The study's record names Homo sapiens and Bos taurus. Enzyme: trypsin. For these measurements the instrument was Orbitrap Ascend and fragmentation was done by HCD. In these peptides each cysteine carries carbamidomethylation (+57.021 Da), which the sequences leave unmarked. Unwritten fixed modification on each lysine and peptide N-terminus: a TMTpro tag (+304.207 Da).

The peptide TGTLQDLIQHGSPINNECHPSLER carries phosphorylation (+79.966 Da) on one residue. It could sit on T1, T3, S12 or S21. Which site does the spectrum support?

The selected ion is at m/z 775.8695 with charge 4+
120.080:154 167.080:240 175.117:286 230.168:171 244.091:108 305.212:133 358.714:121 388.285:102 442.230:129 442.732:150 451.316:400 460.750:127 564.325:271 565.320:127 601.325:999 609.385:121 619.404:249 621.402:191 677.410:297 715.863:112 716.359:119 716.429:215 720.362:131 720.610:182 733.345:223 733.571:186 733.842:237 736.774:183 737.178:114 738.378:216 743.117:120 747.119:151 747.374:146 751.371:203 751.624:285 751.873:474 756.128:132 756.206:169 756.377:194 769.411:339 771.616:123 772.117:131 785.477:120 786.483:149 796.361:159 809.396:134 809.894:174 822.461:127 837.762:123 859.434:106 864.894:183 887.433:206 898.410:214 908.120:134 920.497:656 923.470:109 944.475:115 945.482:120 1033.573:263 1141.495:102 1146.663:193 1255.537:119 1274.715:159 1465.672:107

Judged by b3 at 564.325, b4 at 677.410 and b6 at 920.497, the fit is to S12 and not to T3. The site that agrees with y5 at 601.325, y12++ at 733.345 and y6 at 738.378 is S12 and not S21. Ion evidence (b3 at 564.325, b4 at 677.410 and b6 at 920.497) fits S12, not T1. S12 is the site: TGTLQDLIQHGS(ph)PINNECHPSLER.

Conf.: 99%
Peak assignments:
601.33  y5
920.50  b6
751.87  prec-H3PO4++++ iso2
769.41  b12-H3PO4++
677.41  b4
175.12  y1
751.62  prec-H3PO4++++ iso1
564.33  b3
1033.57  b7
733.84  y12++ iso1
733.35  y12++
738.38  y6
898.41  y7
751.37  prec-H3PO4++++
1146.66  b8
864.89  y15-H3PO4++
809.89  b12-H2O++ iso1
1274.72  b9
796.36  y14-H3PO4++
809.40  b12-H2O++
305.21  intact tag
771.62  prec-NH3++++
1255.54  y10
923.47  b14++
244.09  QD internal
1465.67  y12
1141.50  y9